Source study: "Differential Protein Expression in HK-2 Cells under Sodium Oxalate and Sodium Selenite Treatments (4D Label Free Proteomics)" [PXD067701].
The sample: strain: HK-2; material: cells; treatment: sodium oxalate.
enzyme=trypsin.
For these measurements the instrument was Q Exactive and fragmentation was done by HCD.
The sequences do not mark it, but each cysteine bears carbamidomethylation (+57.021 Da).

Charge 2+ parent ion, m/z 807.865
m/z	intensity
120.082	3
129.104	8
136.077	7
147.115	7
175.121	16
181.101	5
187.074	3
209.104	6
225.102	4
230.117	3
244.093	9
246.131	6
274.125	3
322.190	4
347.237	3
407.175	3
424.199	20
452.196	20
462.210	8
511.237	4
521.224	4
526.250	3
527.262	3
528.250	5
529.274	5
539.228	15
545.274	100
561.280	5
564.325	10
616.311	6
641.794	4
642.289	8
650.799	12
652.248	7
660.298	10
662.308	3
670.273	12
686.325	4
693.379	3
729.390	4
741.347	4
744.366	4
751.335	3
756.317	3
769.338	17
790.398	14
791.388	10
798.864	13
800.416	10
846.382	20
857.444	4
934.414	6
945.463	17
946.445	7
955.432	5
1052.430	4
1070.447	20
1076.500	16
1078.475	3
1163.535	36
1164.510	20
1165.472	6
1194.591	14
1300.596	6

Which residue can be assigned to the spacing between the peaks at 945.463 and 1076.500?
They sit 131.037 apart, and that matches methionine (M) (residue mass 131.040).

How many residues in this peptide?
The peptide has 15 residues.

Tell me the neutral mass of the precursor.
Subtract 1.00728 from the m/z and multiply the result by 2: 1613.715 Da.

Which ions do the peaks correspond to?
y1 +R = 175.121, y5 = 545.274, y6 +D = 660.298, y7 +W = 846.382, y8 +V = 945.463, y9 +M = 1076.500, y10 +S = 1163.535, y11 +H = 1300.596, y11^2 = 650.799, y12^2 +A = 686.325, b3 +GGE = 244.093, b5 +AH = 452.196, b6 +S = 539.228, b7 +M = 670.273, b8 +V = 769.338, b9 +W = 955.432, b10 +D = 1070.447, y5-H2O = 527.262, y5-NH3 = 528.250, y6-H2O = 642.289, y11-H2O^2 = 641.794, b6-H2O = 521.224, b7-H2O = 652.248, b8-H2O = 751.335, b10-H2O = 1052.430, a5 = 424.199, a8 = 741.347, precursor-H2O^2 = 798.864, int. GE = 187.074, int. AH = 209.104, int. HS = 225.102

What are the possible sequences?
- GGEAHSMVWDPSGER	0.99

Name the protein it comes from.
Aladin (AAAS, Q9NRG9), residues 396 to 410.

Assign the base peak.
m/z 545.274 corresponds to y5, i.e. the last 5 residues (PSGER), charge 1+.

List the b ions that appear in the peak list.
b3, b5, b6, b7, b8, b9 and b10.